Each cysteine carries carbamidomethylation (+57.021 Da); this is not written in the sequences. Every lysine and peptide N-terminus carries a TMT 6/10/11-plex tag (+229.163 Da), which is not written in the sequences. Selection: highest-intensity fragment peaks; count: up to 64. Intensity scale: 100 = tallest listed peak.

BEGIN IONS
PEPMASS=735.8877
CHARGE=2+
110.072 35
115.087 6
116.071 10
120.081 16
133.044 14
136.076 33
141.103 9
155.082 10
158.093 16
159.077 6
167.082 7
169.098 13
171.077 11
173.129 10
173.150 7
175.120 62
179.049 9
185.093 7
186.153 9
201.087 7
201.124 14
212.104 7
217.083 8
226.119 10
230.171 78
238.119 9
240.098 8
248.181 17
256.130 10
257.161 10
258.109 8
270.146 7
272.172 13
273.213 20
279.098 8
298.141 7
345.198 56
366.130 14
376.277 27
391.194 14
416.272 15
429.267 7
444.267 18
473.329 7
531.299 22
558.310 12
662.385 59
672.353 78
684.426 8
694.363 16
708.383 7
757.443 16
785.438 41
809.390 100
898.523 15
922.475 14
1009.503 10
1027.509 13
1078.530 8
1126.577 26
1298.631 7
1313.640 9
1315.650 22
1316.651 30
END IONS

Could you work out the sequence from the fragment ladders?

The precursor at m/z 735.8877 with charge 2+ has a neutral mass of 1469.761 Da.

y series (read from the C-terminus; start 19.018, water plus a proton):
y1 175.120: +156.102 = R
y(n) 662.385: +487.265 = a gap (residues unknown)
y(n) 1027.509: +365.124 = a gap (residues unknown)
y(n) 1126.577: +99.068 = V
Taking the last y ion from MH+ leaves 344.19 = maybe D, after taking off the terminal +229.16

b series | from N-terminus | start H+ (1.007):
b1 345.198: +344.191 = maybe D, after taking off the terminal +229.16
b2 444.267: +99.069 = V
b3 531.299: +87.032 = S
b4 694.363: +163.064 = Y
b5 809.390: +115.027 = maybe D
b6 922.475: +113.085 = L/I
b7 1009.503: +87.028 = S

Between the cleavages of b 1009.503 and y 175.120, by the precursor mass: 287.15 = a mass that would fit M + R

The steps fix (344.191 Da)VSY(115.027 Da)LS(287.15 Da)R, where a mass stands for residues that they leave open. Read L as L or I.

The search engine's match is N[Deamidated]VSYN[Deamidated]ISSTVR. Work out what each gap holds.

- [TMT6plex]-N[Deamidated]: calculated 344.190, observed 344.191
- N[Deamidated]: calculated 115.027, observed 115.027
- STV: calculated 287.148, observed 287.15
Peptide mass: 1469.756 Da (calculated).

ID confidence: near certain, 99%
Peaks accounted for: 136.076 is imm Y; 158.093 is y1-NH3; 175.120 is y1; 230.171 is whole tag; 257.161 is y2-NH3; 345.198 is b1; 366.130 is int. SYN[Deamidated]; 416.272 is a2; 444.267 is b2; 531.299 is b3; 662.385 is y6; 694.363 is b4; 809.390 is b5; 922.475 is b6; 1009.503 is b7; 1027.509 is y9; 1078.530 is b8-H2O; 1126.577 is y10